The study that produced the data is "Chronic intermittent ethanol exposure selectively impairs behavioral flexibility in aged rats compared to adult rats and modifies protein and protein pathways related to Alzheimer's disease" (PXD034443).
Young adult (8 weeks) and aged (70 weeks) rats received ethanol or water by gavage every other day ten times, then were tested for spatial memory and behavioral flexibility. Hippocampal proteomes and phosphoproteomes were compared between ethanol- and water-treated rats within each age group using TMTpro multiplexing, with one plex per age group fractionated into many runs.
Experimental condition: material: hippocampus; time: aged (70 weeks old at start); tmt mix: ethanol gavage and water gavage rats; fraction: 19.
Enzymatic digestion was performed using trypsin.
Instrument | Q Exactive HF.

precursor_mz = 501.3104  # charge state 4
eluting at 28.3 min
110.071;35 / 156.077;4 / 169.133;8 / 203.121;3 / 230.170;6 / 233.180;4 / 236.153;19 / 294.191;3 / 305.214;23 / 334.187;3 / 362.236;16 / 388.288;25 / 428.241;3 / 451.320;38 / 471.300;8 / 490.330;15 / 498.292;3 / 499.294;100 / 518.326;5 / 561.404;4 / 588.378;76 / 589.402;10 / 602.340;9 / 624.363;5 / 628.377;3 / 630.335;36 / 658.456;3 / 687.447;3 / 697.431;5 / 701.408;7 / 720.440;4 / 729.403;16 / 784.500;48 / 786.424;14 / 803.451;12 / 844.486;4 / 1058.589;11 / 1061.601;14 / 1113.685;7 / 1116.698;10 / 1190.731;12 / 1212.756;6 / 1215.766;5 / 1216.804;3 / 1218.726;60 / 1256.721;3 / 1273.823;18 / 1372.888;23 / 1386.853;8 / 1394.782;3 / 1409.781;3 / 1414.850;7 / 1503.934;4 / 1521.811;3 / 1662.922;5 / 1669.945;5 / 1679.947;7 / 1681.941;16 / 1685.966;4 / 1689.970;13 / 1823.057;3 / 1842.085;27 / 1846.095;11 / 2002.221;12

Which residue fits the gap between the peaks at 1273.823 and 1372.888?
A residue mass of 99.068, that of valine (V), matches the observed gap of 99.065.

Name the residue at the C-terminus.
Lysine (K)

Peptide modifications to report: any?
Yes, the peptide carries a TMTpro tag on the N-terminus, a TMTpro tag on K6 and a TMTpro tag on K10.

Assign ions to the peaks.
{"y1+ +K(+304.21)": 451.320, "y2+ +H": 588.378, "y3+ +V": 687.447, "y4+ +P": 784.500, "y5+ +K(+304.21)": 1216.804, "y6+ +G": 1273.823, "y7+ +V": 1372.888, "y8+ +M": 1503.934, "b1+ +(+304.21)-G": 362.236, "b2+ +H": 499.294, "b3+ +M": 630.335, "b4+ +V": 729.403, "b5+ +G": 786.424, "b6+ +K(+304.21)": 1218.726, "b8+ +PV": 1414.850, "a2+": 471.300, "a3+": 602.340, "a4+": 701.408, "a6+": 1190.731, "a8+": 1386.853, "precursor+": 2002.221, "PVH internal": 334.187, "GK(+304.21) internal": 490.330, "VGK(+304.21) internal": 589.402, "MVGK(+304.21) internal": 720.440, "immonium H": 110.071, "whole tag": 305.214}

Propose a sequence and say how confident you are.
(+304.21)-GHMVGK(+304.21)PVHK(+304.21)
Confidence in the match: 99%
Alternatives: -

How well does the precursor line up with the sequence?
The deviation from the calculated m/z of 501.3105 is -0.1 ppm.

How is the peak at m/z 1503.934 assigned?
Identity of m/z 1503.934: y8+ - the last 8 residues (MVGKPVHK), charge 1+.

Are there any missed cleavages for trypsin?
None were missed.